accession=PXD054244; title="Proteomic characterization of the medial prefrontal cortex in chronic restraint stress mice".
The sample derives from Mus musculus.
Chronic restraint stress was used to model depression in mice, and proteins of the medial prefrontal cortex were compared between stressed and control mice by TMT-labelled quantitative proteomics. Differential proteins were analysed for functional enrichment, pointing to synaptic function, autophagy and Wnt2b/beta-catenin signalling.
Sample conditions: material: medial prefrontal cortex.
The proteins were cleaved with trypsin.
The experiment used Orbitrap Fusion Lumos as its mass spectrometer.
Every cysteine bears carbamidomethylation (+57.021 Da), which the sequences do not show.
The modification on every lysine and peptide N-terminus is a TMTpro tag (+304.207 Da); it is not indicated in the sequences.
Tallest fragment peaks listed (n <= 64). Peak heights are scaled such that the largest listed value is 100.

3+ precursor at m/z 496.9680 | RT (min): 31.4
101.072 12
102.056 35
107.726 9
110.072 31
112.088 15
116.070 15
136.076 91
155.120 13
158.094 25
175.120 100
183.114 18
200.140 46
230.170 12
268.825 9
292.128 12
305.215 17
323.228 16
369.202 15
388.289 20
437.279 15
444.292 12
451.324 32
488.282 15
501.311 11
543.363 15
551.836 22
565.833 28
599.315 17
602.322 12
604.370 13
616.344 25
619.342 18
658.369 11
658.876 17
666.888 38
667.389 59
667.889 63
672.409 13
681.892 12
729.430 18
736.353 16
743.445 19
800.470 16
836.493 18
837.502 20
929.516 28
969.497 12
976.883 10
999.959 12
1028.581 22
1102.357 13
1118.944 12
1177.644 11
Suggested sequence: RVEALQELAR
Conf.: almost certain, 99%
PTMs: only the fixed ones; Elemental formula: C58[13C]7H114N18[15N]2O19; Error: +5.2 ppm; Share of listed intensity explained: 38%; Backbone bonds with an ion: 8 of 9; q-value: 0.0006; Protein: tRNA (carboxymethyluridine(34)-5-O)-methyltransferase ALKBH8 (Alkbh8, Q80Y20); Neutral mass: 1487.882 Da
Fragment ions:
* 175.12 = y1
* 488.28 = y4
* 616.34 = y5
* 729.43 = y6
* 800.47 = y7
* 929.52 = y8
* 1028.58 = y9
* 437.28 = b5++
* 501.31 = b6++
* 565.83 = b7++
* 158.09 = y1-NH3
* 599.32 = y5-NH3
* 543.36 = b2-NH3
* 672.41 = b3-NH3
* 743.45 = b4-NH3
* 101.07 = Imm-Q
* 102.06 = Imm-E
* 112.09 = Imm-R-NH3
* 305.22 = whole tag